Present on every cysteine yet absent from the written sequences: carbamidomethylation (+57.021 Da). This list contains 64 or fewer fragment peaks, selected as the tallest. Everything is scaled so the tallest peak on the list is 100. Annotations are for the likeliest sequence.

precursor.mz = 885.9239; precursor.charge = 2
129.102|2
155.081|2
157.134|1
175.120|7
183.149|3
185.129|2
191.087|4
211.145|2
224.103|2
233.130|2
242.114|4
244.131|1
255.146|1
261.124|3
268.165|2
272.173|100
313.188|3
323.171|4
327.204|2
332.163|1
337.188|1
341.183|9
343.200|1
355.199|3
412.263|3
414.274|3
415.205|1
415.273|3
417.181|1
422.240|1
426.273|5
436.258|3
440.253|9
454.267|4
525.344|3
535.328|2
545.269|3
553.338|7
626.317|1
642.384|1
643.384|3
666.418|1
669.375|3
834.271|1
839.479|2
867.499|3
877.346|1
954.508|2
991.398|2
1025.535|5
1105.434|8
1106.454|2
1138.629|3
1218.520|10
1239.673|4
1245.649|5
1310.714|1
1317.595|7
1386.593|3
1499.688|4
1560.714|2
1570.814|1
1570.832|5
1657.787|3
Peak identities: 155.081 is int PG | 175.120 is y1 | 183.149 is a2 | 211.145 is b2 | 224.103 is int PGS-H2O | 242.114 is int PGS | 244.131 is int GSV | 255.146 is y2-NH3 | 268.165 is b3 | 272.173 is y2 | 327.204 is a4 | 337.188 is b4-H2O | 341.183 is int PGSV | 343.200 is int GSVV | 355.199 is b4 | 426.273 is a5 | 436.258 is b5-H2O | 440.253 is int PGSVV | 454.267 is b5 | 525.344 is a6 | 535.328 is b6-H2O | 545.269 is y5 | 553.338 is b6 | 666.418 is b7 | 877.346 is y8 | 991.398 is y9 | 1105.434 is y10 | 1218.520 is y11 | 1317.595 is y12 | 1499.688 is b15 | 1560.714 is y15
ID: LPGSVVINNGCDTGDPR, probability 99%
Modified residues: only the fixed ones
Formula: C72H119N23O27S
Calculated mass: 1769.8366 Da
Mass error: -1.9 ppm
Bond coverage: 11 of 16
From protein: CHAT domain-containing protein (SRIMR7_24455, A0ABY3Z5R2)
Species: Streptomyces rimosus
Precursor neutral mass: 1769.833 Da
Order taken from the database: L1-P2, G10-D12, T13-D15

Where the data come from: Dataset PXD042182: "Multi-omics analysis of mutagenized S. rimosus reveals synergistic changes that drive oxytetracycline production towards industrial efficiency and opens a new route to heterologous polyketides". The sample was taken from Streptomyces rimosus subsp. rimosus. Sample details: material: cells. Proteins were cut into peptides with trypsin. The experiment used Q Exactive HF as its mass spectrometer. Fragment m/z values are singly charged equivalents where a charge could be assigned, and as recorded otherwise.